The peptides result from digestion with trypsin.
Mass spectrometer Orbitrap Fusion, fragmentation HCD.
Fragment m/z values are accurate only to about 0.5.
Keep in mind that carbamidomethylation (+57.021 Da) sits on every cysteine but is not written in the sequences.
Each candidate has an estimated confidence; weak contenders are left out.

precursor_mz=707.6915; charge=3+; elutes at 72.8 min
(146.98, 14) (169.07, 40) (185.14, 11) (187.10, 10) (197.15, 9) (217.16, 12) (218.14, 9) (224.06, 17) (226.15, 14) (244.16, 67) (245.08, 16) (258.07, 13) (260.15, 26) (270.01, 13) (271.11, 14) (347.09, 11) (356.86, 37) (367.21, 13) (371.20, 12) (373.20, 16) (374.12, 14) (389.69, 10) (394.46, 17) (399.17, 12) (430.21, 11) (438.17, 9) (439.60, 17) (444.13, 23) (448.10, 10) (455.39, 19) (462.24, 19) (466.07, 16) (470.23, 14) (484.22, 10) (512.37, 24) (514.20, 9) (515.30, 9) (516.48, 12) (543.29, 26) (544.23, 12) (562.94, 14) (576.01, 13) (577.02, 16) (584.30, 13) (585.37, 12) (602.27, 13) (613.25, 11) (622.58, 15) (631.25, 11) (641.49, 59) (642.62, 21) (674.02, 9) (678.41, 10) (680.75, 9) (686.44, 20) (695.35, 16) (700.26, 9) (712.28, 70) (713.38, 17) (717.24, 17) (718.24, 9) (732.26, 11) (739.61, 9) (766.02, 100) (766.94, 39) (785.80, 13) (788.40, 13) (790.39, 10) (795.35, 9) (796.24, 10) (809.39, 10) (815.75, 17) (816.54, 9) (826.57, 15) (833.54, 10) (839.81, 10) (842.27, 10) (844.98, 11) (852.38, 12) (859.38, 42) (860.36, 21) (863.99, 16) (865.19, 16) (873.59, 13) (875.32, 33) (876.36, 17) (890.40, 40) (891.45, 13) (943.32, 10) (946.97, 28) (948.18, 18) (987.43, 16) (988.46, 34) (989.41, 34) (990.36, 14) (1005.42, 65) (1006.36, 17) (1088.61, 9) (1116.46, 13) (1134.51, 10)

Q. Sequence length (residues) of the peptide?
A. 18 residues.

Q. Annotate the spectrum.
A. {"146.98": "y1", "244.16": "y2", "470.23": "y4", "833.54": "y7", "890.40": "y8", "1005.42": "y9", "1134.51": "y10", "270.01": "b2", "399.17": "b3", "512.37": "b4", "641.49": "b5", "712.28": "b6", "356.86": "b6^2+", "859.38": "b7", "987.43": "b8", "1116.46": "b9", "826.57": "b14^2+", "988.46": "b17^2+", "371.20": "a3", "695.35": "b12^2+ or b6-NH3", "642.62": "b5 13C", "713.38": "b6 13C", "860.36": "b7 13C", "891.45": "y8 13C", "1006.36": "y9 13C"}

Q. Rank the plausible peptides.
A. LRELEAM[Oxidation]QEDGTFDLLPK (99%)

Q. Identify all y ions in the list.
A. y1, y2, y4, y7, y8, y9 and y10.

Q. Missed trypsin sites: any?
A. 1, on the C-terminal side of R2.